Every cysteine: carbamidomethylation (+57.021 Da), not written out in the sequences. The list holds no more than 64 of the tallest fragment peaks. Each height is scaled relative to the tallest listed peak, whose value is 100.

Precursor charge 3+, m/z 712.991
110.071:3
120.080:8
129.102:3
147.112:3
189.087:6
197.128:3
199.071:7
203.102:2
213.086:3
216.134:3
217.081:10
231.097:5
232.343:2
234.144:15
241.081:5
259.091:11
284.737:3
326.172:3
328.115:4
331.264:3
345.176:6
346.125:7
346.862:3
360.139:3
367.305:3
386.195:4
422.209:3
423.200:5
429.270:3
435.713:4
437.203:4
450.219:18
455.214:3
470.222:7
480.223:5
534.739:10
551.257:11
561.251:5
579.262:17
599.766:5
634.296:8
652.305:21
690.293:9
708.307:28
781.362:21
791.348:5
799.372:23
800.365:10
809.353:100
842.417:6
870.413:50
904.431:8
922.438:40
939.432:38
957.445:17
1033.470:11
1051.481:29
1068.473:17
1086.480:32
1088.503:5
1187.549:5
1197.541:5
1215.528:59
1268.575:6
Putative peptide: DGIHGATFASEELTEESESK, 0.99
PTMs: none
Theoretical neutral mass: 2135.9495 Da
Share of listed intensity explained: 91%
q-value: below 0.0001
From protein: Phosphoribosylformylglycinamidine synthase subunit PurL (purL, P65900)
Location: 221-240
Observed mass: 2135.951 Da
Residues the ladder does not order: D1-H4, S17-E18
Peak annotations:
147.112,y1
234.144,y2
450.219,y4
579.262,y5
708.307,y6
809.353,y7
922.438,y8
1051.481,y9
423.200,b4
480.223,b5
551.257,b6
652.305,b7
799.372,b8
870.413,b9
435.713,b9++
957.445,b10
1086.480,b11
1215.528,b12
129.102,y1-H2O
216.134,y2-H2O
345.176,y3-H2O
561.251,y5-H2O
690.293,y6-H2O
791.348,y7-H2O
904.431,y8-H2O
1033.470,y9-H2O
634.296,b7-H2O
781.362,b8-H2O
939.432,b10-H2O
470.222,b10-H2O++
1068.473,b11-H2O
534.739,b11-H2O++
842.417,a9
189.087,SE-CO internal
199.071,SE-H2O internal
203.102,TE-CO internal
213.086,TE-H2O internal
217.081,SE internal
231.097,TE internal
241.081,EE-H2O internal
259.091,EE internal
328.115,SEE-H2O internal
346.125,SEE internal
360.139,TEE internal
110.071,imm H
120.080,imm F

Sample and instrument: Taxon: Staphylococcus aureus. Proteins were cut into peptides with trypsin. Data were collected on Orbitrap Fusion Lumos.